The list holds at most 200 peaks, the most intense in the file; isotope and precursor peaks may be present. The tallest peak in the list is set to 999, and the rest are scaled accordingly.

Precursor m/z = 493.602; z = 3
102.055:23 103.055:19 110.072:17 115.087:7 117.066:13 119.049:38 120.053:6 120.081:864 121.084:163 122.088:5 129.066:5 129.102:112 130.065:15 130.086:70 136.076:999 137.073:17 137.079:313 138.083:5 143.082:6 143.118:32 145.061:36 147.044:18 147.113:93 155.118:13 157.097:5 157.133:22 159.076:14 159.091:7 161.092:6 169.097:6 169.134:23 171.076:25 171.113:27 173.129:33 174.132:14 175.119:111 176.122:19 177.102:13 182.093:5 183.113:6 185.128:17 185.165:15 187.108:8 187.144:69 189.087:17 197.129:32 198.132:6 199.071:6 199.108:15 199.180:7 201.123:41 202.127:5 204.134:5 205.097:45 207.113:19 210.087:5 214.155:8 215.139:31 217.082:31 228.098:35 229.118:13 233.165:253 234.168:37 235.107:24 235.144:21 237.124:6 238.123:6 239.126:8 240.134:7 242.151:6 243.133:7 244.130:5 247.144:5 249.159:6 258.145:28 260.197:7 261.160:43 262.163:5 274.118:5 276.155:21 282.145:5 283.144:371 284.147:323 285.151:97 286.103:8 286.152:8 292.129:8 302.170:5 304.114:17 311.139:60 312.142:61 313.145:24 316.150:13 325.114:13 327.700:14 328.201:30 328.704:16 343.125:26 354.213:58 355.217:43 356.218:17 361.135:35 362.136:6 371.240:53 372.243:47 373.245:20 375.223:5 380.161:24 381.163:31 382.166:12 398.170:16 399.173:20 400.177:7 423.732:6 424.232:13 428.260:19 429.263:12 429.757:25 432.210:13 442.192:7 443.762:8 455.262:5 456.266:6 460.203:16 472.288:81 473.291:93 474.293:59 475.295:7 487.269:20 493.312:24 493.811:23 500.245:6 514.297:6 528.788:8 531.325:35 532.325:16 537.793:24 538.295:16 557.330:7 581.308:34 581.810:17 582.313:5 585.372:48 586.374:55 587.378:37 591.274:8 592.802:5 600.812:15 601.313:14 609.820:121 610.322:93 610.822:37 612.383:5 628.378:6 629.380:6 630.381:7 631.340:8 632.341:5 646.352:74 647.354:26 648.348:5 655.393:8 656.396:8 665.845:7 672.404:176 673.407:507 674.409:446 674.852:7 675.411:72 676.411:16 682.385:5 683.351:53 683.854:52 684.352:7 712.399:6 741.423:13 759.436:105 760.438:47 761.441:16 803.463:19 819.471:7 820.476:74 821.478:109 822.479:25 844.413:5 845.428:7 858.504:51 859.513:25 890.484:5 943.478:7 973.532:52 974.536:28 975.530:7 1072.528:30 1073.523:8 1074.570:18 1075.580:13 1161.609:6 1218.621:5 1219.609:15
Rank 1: LFGSTDVIDRVEK
Assignment confidence: secure
PTMs: none | Elemental formula: C65H107N17O22 | Bonds covered: 12 of 12 | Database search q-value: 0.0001 | Protein match: ATP phosphoribosyltransferase regulatory subunit (hisZ, A3DJE9) | Protein positions: 220-232 | Taxon: Acetivibrio thermocellus | Precursor neutral mass: 1477.784 Da
Labelled peaks:
- imm E, 102.055
- imm F, 120.081
- imm F 13C, 121.084
- imm F 13C2, 122.088
- y1-H2O+, 129.102
- y1-NH3+, 130.086
- y1+, 147.113
- a2+, 233.165
- a2+ 13C, 234.168
- y2-H2O+, 258.145
- b2+, 261.160
- b2+ 13C, 262.163
- internal FGS-H2O, 274.118
- y2+, 276.155
- internal STD-H2O, 286.103
- internal FGS, 292.129
- internal STD, 304.114
- internal TDV, 316.150
- internal GSTD, 361.135
- internal GSTD 13C, 362.136
- y3+, 375.223
- y7++, 429.757
- y8++, 487.269
- internal DRVE, 500.245
- y4-NH3+, 514.297
- y9-H2O++, 528.788
- y4+, 531.325
- y4+ 13C, 532.325
- y9++, 537.793
- y9++ 13C, 538.295
- y10++, 581.308
- y10++ 13C, 581.810
- y10++ 13C2, 582.313
- y11-H2O++, 600.812
- y11-H2O++ 13C, 601.313
- y11++, 609.820
- y11++ 13C, 610.322
- y11++ 13C2, 610.822
- y5+, 646.352
- y5+ 13C, 647.354
- y12++, 683.351
- y12++ 13C, 683.854
- y12++ 13C2, 684.352
- y6-H2O+, 741.423
- y6+, 759.436
- y6+ 13C, 760.438
- y6+ 13C2, 761.441
- y7+, 858.504
- y7+ 13C, 859.513
- y8+, 973.532
- y8+ 13C, 974.536
- y8+ 13C2, 975.530
- y9+, 1074.570
- y9+ 13C, 1075.580
- y10+, 1161.609
- y11+, 1218.621

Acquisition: Conditions of this sample: organism: SEM1b microbial consortium (Ruminiclostridium thermocellum, Coprothermobacter proteolyticus, Methanothermobacter thermautotrophicus and others); material: cells from culture; medium: spruce cellulose medium; time: 23 h. Enzymatic digestion was performed using trypsin. Which instrument and fragmentation? Q Exactive and HCD.